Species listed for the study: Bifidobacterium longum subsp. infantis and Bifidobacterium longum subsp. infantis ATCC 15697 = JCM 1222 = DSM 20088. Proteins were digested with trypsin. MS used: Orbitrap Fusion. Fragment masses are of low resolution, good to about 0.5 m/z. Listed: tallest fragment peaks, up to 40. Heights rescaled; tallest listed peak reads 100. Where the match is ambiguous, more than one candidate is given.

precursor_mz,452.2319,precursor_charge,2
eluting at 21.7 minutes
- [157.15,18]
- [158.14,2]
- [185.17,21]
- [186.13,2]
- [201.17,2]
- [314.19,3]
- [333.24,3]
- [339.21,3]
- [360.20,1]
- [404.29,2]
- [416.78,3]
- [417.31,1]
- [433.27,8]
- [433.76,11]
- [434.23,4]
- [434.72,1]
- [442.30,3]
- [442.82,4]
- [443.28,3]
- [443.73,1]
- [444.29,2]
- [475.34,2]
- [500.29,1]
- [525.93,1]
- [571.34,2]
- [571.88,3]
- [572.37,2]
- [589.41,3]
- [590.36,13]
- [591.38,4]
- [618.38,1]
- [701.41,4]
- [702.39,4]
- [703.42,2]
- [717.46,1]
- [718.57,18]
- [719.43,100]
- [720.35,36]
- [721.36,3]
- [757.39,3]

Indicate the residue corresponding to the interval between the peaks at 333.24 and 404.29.
They sit 71.05 apart, and that matches alanine (A) (residue mass 71.04).

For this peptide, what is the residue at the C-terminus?
Lysine (K)

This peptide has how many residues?
8 residues long.

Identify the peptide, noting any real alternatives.
AIEDAAWK 99%

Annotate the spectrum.
a2 157.15
b2 185.17
b3 314.19
y2 333.24
y3 404.29
y7 2+ 416.78
b5 500.29
b6 571.34
y5 590.36
y5 iso1 591.38
y6-H2O 701.41
y6 719.43
y6 iso1 720.35
b7 757.39

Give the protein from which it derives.
DUF349 domain-containing protein (Blon_0704, B7GPS8, Bifidobacterium longum), residues 428 to 435.

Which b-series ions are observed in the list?
b2, b3, b5, b6 and b7.

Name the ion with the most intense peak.
The ion y6 gives the peak at m/z 719.43; it corresponds to the last 6 residues (EDAAWK), charge 1+.